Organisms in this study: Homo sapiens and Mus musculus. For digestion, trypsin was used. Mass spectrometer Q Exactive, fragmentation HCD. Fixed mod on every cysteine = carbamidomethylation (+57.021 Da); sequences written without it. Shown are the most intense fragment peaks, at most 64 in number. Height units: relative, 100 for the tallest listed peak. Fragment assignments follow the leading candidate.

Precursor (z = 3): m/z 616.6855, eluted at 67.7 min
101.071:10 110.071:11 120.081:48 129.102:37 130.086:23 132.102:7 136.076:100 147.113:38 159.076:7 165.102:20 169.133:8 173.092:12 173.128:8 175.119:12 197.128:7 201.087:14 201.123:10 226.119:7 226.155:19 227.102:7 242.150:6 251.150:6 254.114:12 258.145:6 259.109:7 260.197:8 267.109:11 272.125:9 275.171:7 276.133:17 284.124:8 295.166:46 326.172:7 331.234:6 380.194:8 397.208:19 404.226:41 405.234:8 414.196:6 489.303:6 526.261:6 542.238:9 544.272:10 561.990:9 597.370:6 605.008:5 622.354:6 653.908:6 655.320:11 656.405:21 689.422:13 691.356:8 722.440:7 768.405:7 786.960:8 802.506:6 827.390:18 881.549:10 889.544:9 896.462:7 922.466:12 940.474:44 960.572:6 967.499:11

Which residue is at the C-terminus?
It is lysine (K).

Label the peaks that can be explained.
147.113 (y1 +K); 260.197 (y2 +I); 331.234 (y3 +A); 656.405 (y6 +PVE); 881.549 (y8 +PK); 597.370 (y11^2+ +IQA); 653.908 (y12^2+ +I); 722.440 (y13^2+ +H); 786.960 (y14^2+ +E); 276.133 (b2 +FQ); 542.238 (b4 +EH); 655.320 (b5 +I); 768.405 (b6 +I); 896.462 (b7 +Q); 967.499 (b8 +A); 129.102 (y1-H2O); 130.086 (y1-NH3); 259.109 (b2-NH3); 326.172 (internal PVE); 380.194 (internal EHI); 397.208 (internal PVEA); 622.354 (internal PKPVEA); 101.071 (imm Q); 110.071 (imm H); 120.081 (imm F)

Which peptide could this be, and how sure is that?
#1 FQEHIIQAPKPVEAIK (prob. 0.99)

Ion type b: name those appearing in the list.
b2, b4, b5, b6, b7 and b8.

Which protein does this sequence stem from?
Cysteine and histidine-rich domain-containing protein 1 (CHORDC1, Q9UHD1, Homo sapiens), residues 92 to 107; the same sequence is also encoded elsewhere (other genes: 1).

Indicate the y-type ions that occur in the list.
y1, y2, y3, y6, y8, y11, y12, y13 and y14.